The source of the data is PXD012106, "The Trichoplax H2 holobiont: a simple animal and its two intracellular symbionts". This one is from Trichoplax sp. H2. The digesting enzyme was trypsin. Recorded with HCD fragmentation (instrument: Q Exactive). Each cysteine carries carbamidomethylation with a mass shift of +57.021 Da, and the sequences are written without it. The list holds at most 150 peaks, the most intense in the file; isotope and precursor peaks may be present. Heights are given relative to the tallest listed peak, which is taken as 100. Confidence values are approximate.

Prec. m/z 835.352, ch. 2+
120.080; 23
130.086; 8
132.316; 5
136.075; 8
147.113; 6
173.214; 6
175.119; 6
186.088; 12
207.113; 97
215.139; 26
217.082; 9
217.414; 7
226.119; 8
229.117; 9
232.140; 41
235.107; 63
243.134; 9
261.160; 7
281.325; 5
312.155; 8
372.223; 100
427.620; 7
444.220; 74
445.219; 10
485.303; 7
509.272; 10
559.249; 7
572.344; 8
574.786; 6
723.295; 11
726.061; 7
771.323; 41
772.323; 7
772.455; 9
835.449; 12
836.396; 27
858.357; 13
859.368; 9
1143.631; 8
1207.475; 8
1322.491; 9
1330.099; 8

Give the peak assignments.
175.12 y1 +R
232.14 y2 +G
444.22 y4 +PD
559.25 y5 +D
771.32 y7 +PD
858.36 y8 +S
1207.48 y11 +SFD
235.11 b2 +SF
207.11 a2
229.12 LD internal
261.16 FL internal
120.08 Imm-F
445.22 y4 isotope
772.32 y7 isotope

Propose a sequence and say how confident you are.
SFLDSFDSPDDPDGR
P(correct): 99%
Runners-up: none

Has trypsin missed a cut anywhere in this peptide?
None.